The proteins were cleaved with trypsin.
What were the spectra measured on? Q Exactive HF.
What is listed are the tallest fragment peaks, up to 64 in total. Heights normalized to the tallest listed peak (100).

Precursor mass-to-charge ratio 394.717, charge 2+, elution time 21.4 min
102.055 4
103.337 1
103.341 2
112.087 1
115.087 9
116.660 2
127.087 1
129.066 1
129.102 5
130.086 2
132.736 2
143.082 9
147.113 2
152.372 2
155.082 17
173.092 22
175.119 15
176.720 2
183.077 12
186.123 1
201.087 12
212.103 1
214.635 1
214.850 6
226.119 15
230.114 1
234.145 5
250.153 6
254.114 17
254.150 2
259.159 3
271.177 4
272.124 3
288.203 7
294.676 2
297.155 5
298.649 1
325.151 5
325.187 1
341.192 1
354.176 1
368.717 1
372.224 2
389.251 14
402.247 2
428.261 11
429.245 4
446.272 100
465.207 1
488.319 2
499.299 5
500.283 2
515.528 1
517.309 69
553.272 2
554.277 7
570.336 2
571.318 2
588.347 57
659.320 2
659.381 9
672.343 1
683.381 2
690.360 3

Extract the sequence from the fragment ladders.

The 2+ precursor at m/z 394.717 corresponds to a neutral mass of 787.419 Da.

y ions: C-terminus first, starting mass water plus a proton (19.018):
y1 175.119: +156.101 = R
y2 288.203: +113.084 = L/I
y3 389.251: +101.048 = T
y4 446.272: +57.021 = G
y5 517.309: +71.037 = A
y6 588.347: +71.038 = A
y7 659.381: +71.034 = A
Gap between the last y ion and the whole peptide (MH+): 129.05 = E

b series, N-terminal end first, starting from the mass of a proton (1.007):
b2 201.087: +200.080 = a gap, perhaps A + E
b3 272.124: +71.037 = A

Answer: the peptide is EAAAGTIR, with calculated mass 787.419 Da. The steps do not tell L from I, so the letters chosen there are not shown by the ladders.

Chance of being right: 99%
Fragment matches:
y1	175.119
y2	288.203
y3	389.251
y4	446.272
y5	517.309
y5^2	259.159
y6	588.347
y6^2	294.676
y7	659.381
b2	201.087
b3	272.124
y2-NH3	271.177
y3-NH3	372.224
y4-H2O	428.261
y4-NH3	429.245
y4-H2O^2	214.635
y5-H2O	499.299
y5-NH3	500.283
y5-H2O^2	250.153
y6-H2O	570.336
y6-NH3	571.318
b2-H2O	183.077
b3-H2O	254.114
b4-H2O	325.151
a1	102.055
a2	173.092
internal-AA-CO	115.087
internal-AG	129.066
internal-AA	143.082
internal-AGT-H2O	212.103
internal-AGT	230.114
Imm-R-NH3	112.087